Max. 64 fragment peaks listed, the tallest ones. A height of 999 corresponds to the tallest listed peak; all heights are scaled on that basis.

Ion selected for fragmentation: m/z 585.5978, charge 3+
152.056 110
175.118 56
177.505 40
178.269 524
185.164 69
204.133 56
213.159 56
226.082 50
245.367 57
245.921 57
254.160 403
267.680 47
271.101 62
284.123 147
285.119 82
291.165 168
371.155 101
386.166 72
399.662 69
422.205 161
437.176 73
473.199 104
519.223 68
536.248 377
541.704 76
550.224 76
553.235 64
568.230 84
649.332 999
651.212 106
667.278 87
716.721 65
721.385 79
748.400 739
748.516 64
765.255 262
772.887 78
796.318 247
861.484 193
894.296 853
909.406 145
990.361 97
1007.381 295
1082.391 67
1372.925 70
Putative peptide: RPS(ph)DDNELVLNMSGK (99%)
Mods: phosphorylation on S3
Formula: C68H116N21O29PS
Theoretical neutral mass: 1753.7706 Da
Error: +0.5 ppm
Share of listed intensity explained: 69%
Backbone bonds with an ion: 10 of 14
Fragment matches: 185.164 internal-LV-CO, 204.133 y2, 213.159 internal-LV, 254.160 b2, 291.165 y3, 422.205 y4, 519.223 y5-NH3, 536.248 y5, 553.235 b5-H3PO4, 649.332 y6, 651.212 b5, 748.400 y7, 765.255 b6, 796.318 b7-H3PO4, 861.484 y8, 894.296 b7, 909.406 b8-H3PO4, 990.361 b8-NH3, 1007.381 b8

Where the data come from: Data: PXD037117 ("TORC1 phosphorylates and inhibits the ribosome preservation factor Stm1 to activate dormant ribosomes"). The study's record names Saccharomyces cerevisiae and Homo sapiens. Experimental condition: extract: phosphopeptides (Fe(III)-IMAC enrichment). The instrument was Orbitrap Fusion Lumos.